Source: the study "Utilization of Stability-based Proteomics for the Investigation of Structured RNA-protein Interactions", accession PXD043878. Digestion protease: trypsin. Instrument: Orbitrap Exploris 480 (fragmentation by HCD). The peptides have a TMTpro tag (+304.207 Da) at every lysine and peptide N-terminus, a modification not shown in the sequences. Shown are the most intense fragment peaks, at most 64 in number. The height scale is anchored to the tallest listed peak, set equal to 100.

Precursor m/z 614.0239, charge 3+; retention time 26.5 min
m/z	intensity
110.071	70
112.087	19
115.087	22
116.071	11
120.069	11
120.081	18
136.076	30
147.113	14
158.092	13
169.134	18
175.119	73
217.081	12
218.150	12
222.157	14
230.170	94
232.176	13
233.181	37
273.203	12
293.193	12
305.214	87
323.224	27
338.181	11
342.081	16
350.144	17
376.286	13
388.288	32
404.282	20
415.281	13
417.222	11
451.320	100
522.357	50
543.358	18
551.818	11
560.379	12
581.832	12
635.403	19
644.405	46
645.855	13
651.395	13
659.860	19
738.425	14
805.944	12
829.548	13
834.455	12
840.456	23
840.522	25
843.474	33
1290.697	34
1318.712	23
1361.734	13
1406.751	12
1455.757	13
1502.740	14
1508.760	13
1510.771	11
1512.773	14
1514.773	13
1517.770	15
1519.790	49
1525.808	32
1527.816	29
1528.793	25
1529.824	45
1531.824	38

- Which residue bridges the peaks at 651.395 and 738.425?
  The interval measures 87.030 and matches serine (S), residue mass 87.032.

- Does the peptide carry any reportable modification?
  No modifications to list.

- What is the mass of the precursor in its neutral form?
  By the relation M = (m/z − 1.00728) × 3, M is 1839.050 Da.

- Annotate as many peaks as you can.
    451.320 y(1) +K
  522.357 y(2) +A
  651.395 y(3) +E
  738.425 y(4) +S
  404.282 b(1) +V
  560.379 b(2) +R
  551.818 b(7)++
  1318.712 b(9) +SE
  659.860 b(9)++
  834.455 y(5)-H2O
  543.358 b(2)-NH3
  644.405 b(3)-NH3
  840.522 b(5)-NH3
  376.286 a(1)
  112.087 immonium R-NH3
  305.214 tag ion

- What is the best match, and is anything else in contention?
  * VRTPVMNSEAK 0.99

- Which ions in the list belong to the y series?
  y1, y2, y3 and y4.

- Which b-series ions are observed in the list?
  b1, b2, b7 and b9.